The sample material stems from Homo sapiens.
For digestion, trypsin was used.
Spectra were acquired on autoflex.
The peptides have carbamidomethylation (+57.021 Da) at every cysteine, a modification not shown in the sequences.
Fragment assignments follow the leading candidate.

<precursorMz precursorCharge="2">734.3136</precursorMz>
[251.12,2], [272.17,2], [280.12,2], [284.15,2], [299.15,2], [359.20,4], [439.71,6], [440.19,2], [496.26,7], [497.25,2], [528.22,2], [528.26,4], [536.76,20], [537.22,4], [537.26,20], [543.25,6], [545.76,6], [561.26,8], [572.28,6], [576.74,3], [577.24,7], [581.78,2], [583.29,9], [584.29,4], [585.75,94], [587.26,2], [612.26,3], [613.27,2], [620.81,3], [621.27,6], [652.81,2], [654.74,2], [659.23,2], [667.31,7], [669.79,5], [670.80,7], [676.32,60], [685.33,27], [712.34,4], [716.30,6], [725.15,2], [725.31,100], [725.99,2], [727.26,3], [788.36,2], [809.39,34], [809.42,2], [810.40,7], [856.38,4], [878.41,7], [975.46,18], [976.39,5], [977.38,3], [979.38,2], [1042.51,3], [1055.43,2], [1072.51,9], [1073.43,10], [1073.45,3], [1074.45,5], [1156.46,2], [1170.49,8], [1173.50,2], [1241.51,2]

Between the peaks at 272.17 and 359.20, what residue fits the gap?
Delta = 87.03; match: serine (S) (residue mass 87.03).

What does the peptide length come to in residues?
It has 13 residues.

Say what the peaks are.
  272.17 y2 +PR
  359.20 y3 +S
  496.26 y4 +H
  583.29 y5 +S
  712.34 y6 +E
  809.39 y7 +P
  976.39 y8 +S[Phospho]
  1073.45 y9 +P
  537.22 y9++
  1170.49 y10 +P
  585.75 y10++
  1241.51 y11 +A
  621.27 y11++
  669.79 y12++ +P
  659.23 b6
  878.41 y8-H3PO4
  439.71 y8-H3PO4++
  975.46 y9-H3PO4
  1055.43 y9-H2O
  528.22 y9-H2O++
  1072.51 y10-H3PO4
  536.76 y10-H3PO4++
  576.74 y10-H2O++
  577.24 y10-NH3++
  572.28 y11-H3PO4++
  612.26 y11-H2O++
  620.81 y12-H3PO4++
  561.26 b6-H3PO4
  685.33 precursor-H3PO4++
  725.31 precursor-H2O++
  537.26 y10-H3PO4++ M+1

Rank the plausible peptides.
EPAPPS[Phospho]PESHSPR
Probability: 0.99

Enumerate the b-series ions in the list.
b6.